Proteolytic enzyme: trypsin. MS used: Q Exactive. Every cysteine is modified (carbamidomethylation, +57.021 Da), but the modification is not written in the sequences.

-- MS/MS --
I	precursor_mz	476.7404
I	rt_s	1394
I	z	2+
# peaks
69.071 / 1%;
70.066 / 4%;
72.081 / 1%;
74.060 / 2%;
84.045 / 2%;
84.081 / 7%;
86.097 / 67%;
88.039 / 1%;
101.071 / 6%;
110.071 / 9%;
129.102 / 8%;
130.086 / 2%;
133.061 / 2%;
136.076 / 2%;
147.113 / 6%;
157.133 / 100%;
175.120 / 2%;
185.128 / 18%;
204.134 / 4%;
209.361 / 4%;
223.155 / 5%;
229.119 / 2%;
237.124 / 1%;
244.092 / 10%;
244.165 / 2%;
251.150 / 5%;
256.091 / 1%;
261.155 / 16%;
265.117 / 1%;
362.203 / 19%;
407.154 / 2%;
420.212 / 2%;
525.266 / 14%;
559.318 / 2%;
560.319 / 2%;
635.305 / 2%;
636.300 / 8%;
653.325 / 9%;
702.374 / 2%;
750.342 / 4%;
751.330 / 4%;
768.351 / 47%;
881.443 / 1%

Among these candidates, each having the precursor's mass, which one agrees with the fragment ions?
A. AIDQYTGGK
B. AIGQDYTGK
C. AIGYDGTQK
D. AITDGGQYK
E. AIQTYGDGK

Answer: A, AIDQYTGGK. How many b and y ions does each candidate match? 9 for A, 5 for B, 4 for C, 4 for D and 5 for E.

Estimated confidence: confident
Annotated peaks:
| m/z | ion |
|---|---|
| 157.133 | a2 |
| 86.097 | imm(L/I) |
| 768.351 | y7 |
| 362.203 | y4 |
| 185.128 | b2 |
| 261.155 | y3 |
| 525.266 | y5 |
| 244.092 | int DQ |
| 653.325 | y6 |
| 129.102 | y1-H2O |
| 636.300 | y6-NH3 |
| 84.081 | imm(K-NH3) |
| 101.071 | imm(Q) |
| 147.113 | y1 |
| 204.134 | y2 |
| 750.342 | y7-H2O |
| 751.330 | y7-NH3 |
| 407.154 | int DQY |
| 229.119 | int ID |
| 84.045 | imm(Q-NH3) |
| 136.076 | imm(Y) |
| 130.086 | y1-NH3 |
| 74.060 | imm(T) |
| 237.124 | int YT-CO |
| 881.443 | y8 |
| 265.117 | int YT |
| 88.039 | imm(D) |